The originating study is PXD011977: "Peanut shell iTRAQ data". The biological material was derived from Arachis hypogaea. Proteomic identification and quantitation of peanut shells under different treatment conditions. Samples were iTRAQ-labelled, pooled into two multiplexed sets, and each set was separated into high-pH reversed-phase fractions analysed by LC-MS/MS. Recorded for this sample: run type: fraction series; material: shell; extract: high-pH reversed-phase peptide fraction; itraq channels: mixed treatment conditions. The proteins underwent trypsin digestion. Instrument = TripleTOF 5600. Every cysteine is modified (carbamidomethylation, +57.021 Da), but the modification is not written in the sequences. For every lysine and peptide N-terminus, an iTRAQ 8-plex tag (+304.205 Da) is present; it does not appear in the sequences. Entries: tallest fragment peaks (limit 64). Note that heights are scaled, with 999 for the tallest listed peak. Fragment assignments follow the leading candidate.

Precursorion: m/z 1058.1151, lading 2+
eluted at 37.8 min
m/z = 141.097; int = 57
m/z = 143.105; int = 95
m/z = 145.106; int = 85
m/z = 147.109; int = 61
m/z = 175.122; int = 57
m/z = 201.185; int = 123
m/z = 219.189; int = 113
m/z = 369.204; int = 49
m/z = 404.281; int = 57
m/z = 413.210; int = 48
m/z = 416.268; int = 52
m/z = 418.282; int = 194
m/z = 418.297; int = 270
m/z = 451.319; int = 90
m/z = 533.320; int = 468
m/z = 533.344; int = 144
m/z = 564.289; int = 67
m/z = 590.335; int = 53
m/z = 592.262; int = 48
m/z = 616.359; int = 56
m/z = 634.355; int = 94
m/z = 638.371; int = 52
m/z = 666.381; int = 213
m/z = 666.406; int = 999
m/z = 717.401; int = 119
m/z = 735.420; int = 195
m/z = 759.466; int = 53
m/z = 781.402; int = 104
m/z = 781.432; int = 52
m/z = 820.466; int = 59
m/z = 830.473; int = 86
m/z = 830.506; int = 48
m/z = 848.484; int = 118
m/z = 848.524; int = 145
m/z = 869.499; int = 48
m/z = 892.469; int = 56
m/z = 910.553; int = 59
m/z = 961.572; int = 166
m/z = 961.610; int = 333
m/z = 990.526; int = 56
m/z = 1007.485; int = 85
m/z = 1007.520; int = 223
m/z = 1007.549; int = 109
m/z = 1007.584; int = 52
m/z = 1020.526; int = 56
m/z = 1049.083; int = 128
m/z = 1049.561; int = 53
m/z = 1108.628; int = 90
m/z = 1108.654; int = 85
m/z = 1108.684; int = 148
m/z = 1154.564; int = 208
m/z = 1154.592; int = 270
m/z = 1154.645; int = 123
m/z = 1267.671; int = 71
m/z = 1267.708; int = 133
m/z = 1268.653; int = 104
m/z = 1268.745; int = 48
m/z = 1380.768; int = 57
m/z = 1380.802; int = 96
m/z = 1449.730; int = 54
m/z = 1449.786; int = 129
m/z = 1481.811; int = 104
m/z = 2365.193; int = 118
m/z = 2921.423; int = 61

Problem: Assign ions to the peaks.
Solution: 175.12: y1, 416.27: y3, 418.30: b1, 533.32: b2, 616.36: b3-H2O, 634.36: y10^2+, 666.41: y5, 717.40: b4-H2O, 735.42: b4, 781.43: y6, 830.51: b5-H2O, 892.47: y7-H2O, 961.57: b6, 1007.52: y8, 1049.08: parent-H2O^2+, 1049.56: parent-NH3^2+, 1108.65: b7, 1154.59: y9, 1267.67: y10, 1380.77: y11, 1449.79: b10, 1481.81: y12

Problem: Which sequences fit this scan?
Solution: LDTTIIFPEDHLLQR - confident

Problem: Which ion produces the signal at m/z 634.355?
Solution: The ion observed at m/z 634.355 is y10^2+. It represents the last 10 residues (IFPEDHLLQR), charge 2+.

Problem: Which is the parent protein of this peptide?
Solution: monodehydroascorbate reductase (NADH) (Ahy_B03g064228, A0A444ZZ66), residues 240 to 254 (not unique: other genes encoding it, 1).